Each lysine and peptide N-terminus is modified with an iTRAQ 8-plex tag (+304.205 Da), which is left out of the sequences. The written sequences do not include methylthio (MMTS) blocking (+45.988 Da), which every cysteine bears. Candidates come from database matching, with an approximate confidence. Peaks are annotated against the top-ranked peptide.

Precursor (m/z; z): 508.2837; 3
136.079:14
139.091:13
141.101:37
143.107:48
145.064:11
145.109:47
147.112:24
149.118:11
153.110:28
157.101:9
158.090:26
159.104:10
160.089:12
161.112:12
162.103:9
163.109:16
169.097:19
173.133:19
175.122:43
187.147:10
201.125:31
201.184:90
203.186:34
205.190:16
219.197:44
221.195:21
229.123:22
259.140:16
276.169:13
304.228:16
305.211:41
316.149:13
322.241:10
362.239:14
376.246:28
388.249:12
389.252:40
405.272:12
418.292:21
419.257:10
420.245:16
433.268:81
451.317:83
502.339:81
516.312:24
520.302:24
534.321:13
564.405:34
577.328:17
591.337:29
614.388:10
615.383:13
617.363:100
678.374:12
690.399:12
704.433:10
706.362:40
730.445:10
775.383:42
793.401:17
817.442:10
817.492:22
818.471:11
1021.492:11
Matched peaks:
mz,ion
175.12,y1 +R
276.17,y2 +T
389.25,y3 +I
502.34,y4 +I
617.36,y5 +D
730.45,y6 +I
817.49,y7 +S
433.27,b1 +Q
520.30,b2 +S
577.33,b3 +G
706.36,b4 +E
793.40,b5 +S
1021.49,b7 +ID
158.09,y1-NH3
259.14,y2-NH3
775.38,b5-H2O
405.27,a1
678.37,a4
316.15,int(SID)
305.21,tag ion
Sequence: QSGESIDIITR
How sure: 0.99
Elemental formula: C57[13C]7H111N18[15N]O23; Error: -0.8 ppm; Neutral mass: 1521.829 Da

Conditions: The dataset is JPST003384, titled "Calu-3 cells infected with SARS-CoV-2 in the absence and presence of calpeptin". The material is from Homo sapiens. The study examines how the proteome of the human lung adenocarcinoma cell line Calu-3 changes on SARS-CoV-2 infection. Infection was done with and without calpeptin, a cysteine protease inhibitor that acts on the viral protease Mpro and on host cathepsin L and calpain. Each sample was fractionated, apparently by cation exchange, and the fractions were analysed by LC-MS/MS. Recorded for this sample: strain: Calu-3; material: cells. The protease here was trypsin. MS instrument: TripleTOF 5600.